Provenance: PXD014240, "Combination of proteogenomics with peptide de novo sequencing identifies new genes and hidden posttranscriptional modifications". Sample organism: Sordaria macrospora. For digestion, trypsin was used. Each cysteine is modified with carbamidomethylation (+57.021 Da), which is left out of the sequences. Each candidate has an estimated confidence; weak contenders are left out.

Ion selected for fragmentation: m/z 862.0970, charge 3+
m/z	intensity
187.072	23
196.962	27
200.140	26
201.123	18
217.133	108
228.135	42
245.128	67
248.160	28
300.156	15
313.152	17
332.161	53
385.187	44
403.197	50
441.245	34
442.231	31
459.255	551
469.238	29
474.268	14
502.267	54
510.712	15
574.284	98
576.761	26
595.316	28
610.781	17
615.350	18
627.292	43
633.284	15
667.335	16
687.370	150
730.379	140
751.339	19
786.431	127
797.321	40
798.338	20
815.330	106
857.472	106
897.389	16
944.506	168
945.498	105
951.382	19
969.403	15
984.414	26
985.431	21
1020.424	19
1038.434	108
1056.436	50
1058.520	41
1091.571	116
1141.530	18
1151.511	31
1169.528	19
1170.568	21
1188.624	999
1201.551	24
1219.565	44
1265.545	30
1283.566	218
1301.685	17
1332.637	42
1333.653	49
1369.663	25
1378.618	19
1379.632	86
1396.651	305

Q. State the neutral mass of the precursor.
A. First m/z − 1.00728, then × 3: 2583.269 Da.

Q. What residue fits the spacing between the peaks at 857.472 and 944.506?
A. A gap of 87.034 fits serine (S), residue mass 87.032.

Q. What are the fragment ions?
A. 248.160 (y2) | 459.255 (y4) | 574.284 (y5) | 687.370 (y6) | 786.431 (y7) | 857.472 (y8) | 944.506 (y9) | 1091.571 (y10) | 1188.624 (y11) | 1301.685 (y12) | 187.072 (b2) | 300.156 (b3) | 815.330 (b8) | 969.403 (b10) | 1056.436 (b11) | 1169.528 (b12) | 1283.566 (b13) | 1396.651 (b14) | 1219.565 (b24²⁺) | 441.245 (y4-H2O) | 442.231 (y4-NH3) | 751.339 (b8-CH4SO) | 797.321 (b8-H2O) | 951.382 (b10-H2O) | 1038.434 (b11-H2O) | 1151.511 (b12-H2O) | 1265.545 (b13-H2O) | 633.284 (b13-H2O²⁺) | 1378.618 (b14-H2O) | 1379.632 (b14-NH3) | 1141.530 (a12) | 200.140 (internal IN-CO) | 201.123 (internal LS) | 217.133 (internal PF-CO) | 228.135 (internal IN) | 245.128 (internal PF) | 313.152 (internal PNT) | 332.161 (internal PFS) | 403.197 (internal PFSA) | 469.238 (internal PGSIN) | 502.267 (internal PFSAV) | 615.350 (internal PFSAVL)

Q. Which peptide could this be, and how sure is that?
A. EGLSSGHM(+15.99)PGSINIPFSAVLDPNTK - 99%

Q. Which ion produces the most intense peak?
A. The ion y11 gives the peak at m/z 1188.624; it corresponds to the last 11 residues (PFSAVLDPNTK), charge 1+.

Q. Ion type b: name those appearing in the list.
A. b2, b3, b8, b10, b11, b12, b13, b14 and b24.

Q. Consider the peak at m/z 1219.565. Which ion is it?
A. Ion: b24²⁺. m/z: 1219.565. Corresponds to the first 24 residues (EGLSSGHMPGSINIPFSAVLDPNT), charge 2+.